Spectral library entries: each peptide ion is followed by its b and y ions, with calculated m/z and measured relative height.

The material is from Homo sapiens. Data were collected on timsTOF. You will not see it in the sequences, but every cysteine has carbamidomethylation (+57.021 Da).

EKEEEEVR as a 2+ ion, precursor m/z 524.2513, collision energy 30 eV
274.187  27 (y2),
387.187  40 (b3),
403.230  40 (y3),
516.230  5 (b4),
532.273  55 (y4),
661.315  68 (y5),
790.358  100 (y6)

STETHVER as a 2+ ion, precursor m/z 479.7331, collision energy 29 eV
304.162  53 (y2),
403.230  52 (y3),
419.177  100 (b4),
540.289  60 (y4),
556.236  59 (b5),
641.337  94 (y5),
770.379  95 (y6),
784.347  43 (b7)

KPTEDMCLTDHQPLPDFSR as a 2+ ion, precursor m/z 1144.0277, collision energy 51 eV
409.219  37 (y3),
831.436  84 (y7),
1076.475  100 (b9),
1096.553  89 (y9),
1191.502  100 (b10),
1666.756  34 (b14)

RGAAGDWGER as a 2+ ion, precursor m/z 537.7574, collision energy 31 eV
356.204  36 (b4),
413.226  30 (b5),
528.253  100 (b6),
547.262  41 (y4),
714.332  22 (b7),
719.311  23 (y6),
771.353  25 (b8),
790.348  37 (y7),
861.385  27 (y8),
900.396  32 (b9),
918.406  50 (y9)

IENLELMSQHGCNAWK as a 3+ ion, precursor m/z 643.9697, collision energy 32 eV
243.134  61 (b2),
357.177  53 (b3),
470.261  80 (b4),
500.725  56 (y8(2+)),
599.304  46 (b5),
609.761  51 (y10(2+)),
678.303  44 (y5),
730.824  53 (y12(2+)),
735.324  49 (y6),
787.366  46 (y13(2+)),
844.388  46 (y14(2+)),
872.383  23 (y7),
908.909  100 (y15(2+)),
1000.442  51 (y8),
1218.514  37 (y10),
1252.599  46 (b11),
1331.598  49 (y11)

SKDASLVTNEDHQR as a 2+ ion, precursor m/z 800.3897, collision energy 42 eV
303.178  70 (y2),
331.161  41 (b3),
402.198  70 (b4),
440.236  62 (y3),
489.230  38 (b5),
555.263  100 (y4),
602.314  62 (b6),
684.306  49 (y5),
701.383  87 (b7),
798.349  62 (y6),
899.397  63 (y7),
998.465  43 (y8),
1111.549  54 (y9),
1198.581  37 (y10),
1269.618  37 (y11),
1384.645  21 (y12)

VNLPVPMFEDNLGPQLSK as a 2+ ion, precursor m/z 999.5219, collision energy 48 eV
327.203  94 (b3),
424.255  98 (b4),
523.324  100 (b5),
742.446  63 (y7),
971.516  26 (y9),
1027.528  41 (b9),
1475.720  79 (y13)

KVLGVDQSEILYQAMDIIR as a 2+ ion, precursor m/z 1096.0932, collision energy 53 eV
341.255  46 (b3),
401.287  41 (y3),
497.345  100 (b5),
718.392  12 (y6),
740.430  35 (b7),
846.450  29 (y7),
956.505  25 (b9),
1009.514  30 (y8),
1069.589  35 (b10),
1122.598  17 (y9)

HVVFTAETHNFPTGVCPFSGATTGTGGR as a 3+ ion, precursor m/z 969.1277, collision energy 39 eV
554.773  54 (y12(2+)),
568.778  45 (b10(2+)),
634.788  18 (y13(2+)),
642.312  48 (b11(2+)),
649.326  28 (y7),
690.838  57 (b12(2+)),
777.385  13 (y9),
784.399  32 (b7),
811.883  100 (y17(2+)),
819.407  41 (b15(2+)),
864.417  16 (y10),
885.417  52 (y18(2+)),
885.446  53 (b8),
899.422  35 (b16(2+)),
1011.485  51 (y11),
1022.505  33 (b9),
1108.538  5 (y12),
1283.617  34 (b11),
1335.124  12 (y26(2+)),
1622.759  47 (y17)

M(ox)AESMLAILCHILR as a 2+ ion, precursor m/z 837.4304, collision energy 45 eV
219.080  41 (b2),
348.122  32 (b3),
401.287  24 (y3),
435.154  26 (b4),
538.346  60 (y4),
566.195  16 (b5),
679.279  24 (b6),
698.377  100 (y5),
750.316  27 (b7),
811.461  14 (y6),
863.400  25 (b8),
924.545  19 (y7),
995.582  45 (y8),
1108.666  25 (y9),
1239.706  15 (y10),
1326.738  20 (y11),
1455.781  18 (y12),
1499.742  17 (b13)

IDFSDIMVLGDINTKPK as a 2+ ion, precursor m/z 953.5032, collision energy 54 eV
372.261  62 (y3),
376.187  63 (b3),
463.219  60 (b4),
578.246  18 (b5),
587.351  100 (y5),
700.435  66 (y6),
815.462  22 (y7),
822.370  9 (b7),
872.484  46 (y8),
985.568  58 (y9),
1084.636  53 (y10),
1206.571  68 (b11),
1215.677  47 (y11),
1328.761  56 (y12)